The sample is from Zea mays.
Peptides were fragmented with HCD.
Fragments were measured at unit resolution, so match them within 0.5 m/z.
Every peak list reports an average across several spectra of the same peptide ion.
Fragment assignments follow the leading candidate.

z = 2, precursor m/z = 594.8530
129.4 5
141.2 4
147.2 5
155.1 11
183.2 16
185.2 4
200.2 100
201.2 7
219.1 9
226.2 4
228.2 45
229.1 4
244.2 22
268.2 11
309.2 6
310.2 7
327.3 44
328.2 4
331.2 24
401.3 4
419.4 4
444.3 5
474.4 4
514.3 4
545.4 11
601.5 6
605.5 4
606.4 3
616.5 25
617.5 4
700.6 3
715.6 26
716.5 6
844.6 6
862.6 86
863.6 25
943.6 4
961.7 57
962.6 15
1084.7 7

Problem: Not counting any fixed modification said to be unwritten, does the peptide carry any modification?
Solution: No reportable modification.

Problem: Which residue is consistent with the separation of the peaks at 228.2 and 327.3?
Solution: Here the gap is 99.1, a match for valine (V) with its residue mass of 99.1.

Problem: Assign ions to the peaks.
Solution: 147.2 -> y(1); 244.2 -> y(2); 331.2 -> y(3); 444.3 -> y(4); 545.4 -> y(5); 616.5 -> y(6); 715.6 -> y(7); 862.6 -> y(8); 961.7 -> y(9); 228.2 -> b(2); 327.3 -> b(3); 474.4 -> b(4); 226.2 -> y(2)-H2O; 844.6 -> y(8)-H2O; 943.6 -> y(9)-H2O; 309.2 -> b(3)-H2O; 310.2 -> b(3)-NH3; 200.2 -> a(2); 617.5 -> y(6) 13C; 716.5 -> y(7) 13C; 863.6 -> y(8) 13C; 962.6 -> y(9) 13C

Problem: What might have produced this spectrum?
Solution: NLVFVATLSPK [very high]

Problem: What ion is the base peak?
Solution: m/z 200.2 = a(2); the first 2 residues (NL), charge 1+, minus CO.

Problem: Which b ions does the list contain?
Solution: b2, b3 and b4.